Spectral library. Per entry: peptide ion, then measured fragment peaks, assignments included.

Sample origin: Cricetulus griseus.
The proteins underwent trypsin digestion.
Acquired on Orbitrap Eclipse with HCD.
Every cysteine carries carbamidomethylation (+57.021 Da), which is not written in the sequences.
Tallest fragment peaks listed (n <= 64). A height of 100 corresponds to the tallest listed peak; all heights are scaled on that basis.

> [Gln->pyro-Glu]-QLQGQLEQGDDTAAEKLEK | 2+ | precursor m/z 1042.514
1731.839 -> 6 (y16);
1546.758 -> 40 (y14);
1433.675 -> 49 (y13);
1415.663 -> 20 (y13-H2O);
1398.637 -> 9;
1304.631 -> 28 (y12);
1287.602 -> 32 (y12-NH3);
1286.617 -> 9 (y12-H2O);
1176.574 -> 59 (y11);
1158.535 -> 9;
1140.522 -> 4;
1119.554 -> 10 (y10);
1034.001 -> 29 (p-NH3++);
1033.502 -> 13 (p-H2O++);
1030.462 -> 7;
1024.526 -> 12;
1012.458 -> 5;
1004.525 -> 19 (y9);
930.951 -> 5;
921.939 -> 8 (y17-NH3++);
901.424 -> 7;
896.427 -> 5 (b17-NH3++);
889.498 -> 20 (y8);
866.423 -> 13 (y16++);
857.912 -> 5 (y16-NH3++);
829.403 -> 7 (y15-NH3++);
788.451 -> 9 (y7);
783.348 -> 7;
780.390 -> 9 (b7);
773.883 -> 8 (y14++);
717.415 -> 20 (y6);
660.247 -> 4;
651.346 -> 47 (b6);
646.377 -> 14 (y5);
633.337 -> 4 (b6-H2O);
539.258 -> 6;
538.263 -> 57 (b5);
517.335 -> 23 (y4);
495.292 -> 4;
427.230 -> 33 (int(LQGQ));
412.255 -> 6;
410.204 -> 44 (b4);
389.240 -> 19 (y3);
371.193 -> 6 (int(QLE));
365.183 -> 6;
353.182 -> 100 (b3);
325.187 -> 6 (a3);
314.146 -> 32 (int(QGQ));
299.171 -> 8 (int(LQG));
297.119 -> 21;
296.136 -> 5;
276.155 -> 11 (y2);
258.145 -> 15 (y2-H2O);
244.165 -> 5;
242.150 -> 7 (int(LQ));
240.134 -> 7;
225.123 -> 10 (b2);
204.086 -> 7;
203.114 -> 5;
197.128 -> 9 (a2);
186.087 -> 12 (int(QG));
181.631 -> 6;
181.621 -> 6;
175.119 -> 8
Certainty: confident, 99%

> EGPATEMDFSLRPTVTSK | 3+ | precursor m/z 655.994
1381.707 -> 4 (y12);
1277.621 -> 5;
1250.670 -> 7 (y11);
1198.578 -> 7;
1135.647 -> 5 (y10);
1094.551 -> 9;
1085.500 -> 4;
1083.481 -> 7;
1066.456 -> 5;
1036.566 -> 5;
1014.583 -> 14;
1007.523 -> 5;
988.579 -> 6 (y9);
955.422 -> 6;
890.953 -> 9 (y16++ 13C);
890.454 -> 6 (y16++);
860.451 -> 8;
841.925 -> 33 (y15++);
832.919 -> 11 (y15-H2O++);
806.406 -> 100 (y14++);
797.903 -> 8 (y14-H2O++ 13C);
797.402 -> 7 (y14-H2O++);
787.457 -> 7;
776.411 -> 6;
755.883 -> 77 (y13++);
747.370 -> 43 (y13-NH3++);
746.877 -> 14 (y13-H2O++);
691.361 -> 44 (y12++);
643.985 -> 24;
637.980 -> 5;
632.362 -> 9 (y6);
625.842 -> 15 (y11++);
606.974 -> 5;
593.971 -> 37 (y16+++);
587.967 -> 21;
568.328 -> 25 (y10++);
549.231 -> 6;
535.289 -> 19;
474.257 -> 5;
438.199 -> 12 (b5-H2O);
420.188 -> 19;
392.194 -> 5;
373.209 -> 6;
337.151 -> 9 (b4-H2O);
335.193 -> 10 (y3);
327.167 -> 4 (int(GPAT));
309.156 -> 16;
284.125 -> 6 (b3);
275.082 -> 4;
270.145 -> 5 (int(PAT));
266.114 -> 46 (b3-H2O);
252.135 -> 9 (int(PAT-H2O));
234.145 -> 12 (y2);
231.098 -> 7 (int(TE));
228.135 -> 5;
218.060 -> 4;
200.140 -> 11;
200.103 -> 5;
187.072 -> 4 (b2);
181.622 -> 5;
175.119 -> 4;
169.097 -> 9 (int(PA));
169.061 -> 4 (b2-H2O);
155.082 -> 6 (int(GP))
Certainty: confident, 99%